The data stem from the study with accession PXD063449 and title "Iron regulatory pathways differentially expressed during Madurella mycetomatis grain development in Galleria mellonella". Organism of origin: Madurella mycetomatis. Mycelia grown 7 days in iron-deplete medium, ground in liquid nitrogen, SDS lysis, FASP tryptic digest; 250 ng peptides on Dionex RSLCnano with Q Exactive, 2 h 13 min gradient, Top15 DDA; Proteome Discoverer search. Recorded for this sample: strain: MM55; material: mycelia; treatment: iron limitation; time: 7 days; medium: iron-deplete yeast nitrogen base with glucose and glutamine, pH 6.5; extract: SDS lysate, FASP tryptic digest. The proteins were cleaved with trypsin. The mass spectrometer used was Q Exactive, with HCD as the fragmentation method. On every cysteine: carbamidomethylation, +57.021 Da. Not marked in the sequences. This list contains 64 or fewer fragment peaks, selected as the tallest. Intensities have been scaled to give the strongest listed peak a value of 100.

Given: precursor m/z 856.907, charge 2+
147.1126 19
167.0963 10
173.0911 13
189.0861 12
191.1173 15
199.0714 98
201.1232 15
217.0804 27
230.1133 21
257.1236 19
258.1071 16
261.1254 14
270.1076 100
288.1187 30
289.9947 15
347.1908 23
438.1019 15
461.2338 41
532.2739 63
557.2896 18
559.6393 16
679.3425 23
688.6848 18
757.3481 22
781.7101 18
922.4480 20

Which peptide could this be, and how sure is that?
DTAFTQQELFANAEK
Confidence in the match: 99%
Lower-ranked matches: none

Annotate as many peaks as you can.
147.1126 y1
347.1908 y3
461.2338 y4
532.2739 y5
679.3425 y6
217.0804 b2
288.1187 b3
199.0714 b2-H2O
270.1076 b3-H2O
189.0861 a2
173.0911 int(TA)
230.1133 int(TQ)
257.1236 int(QQ)
258.1071 int(QE)

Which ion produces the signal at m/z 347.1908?
At m/z 347.1908 the ion is y3, which denotes the last 3 residues (AEK), charge 1+.

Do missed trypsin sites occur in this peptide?
Missed sites: 0.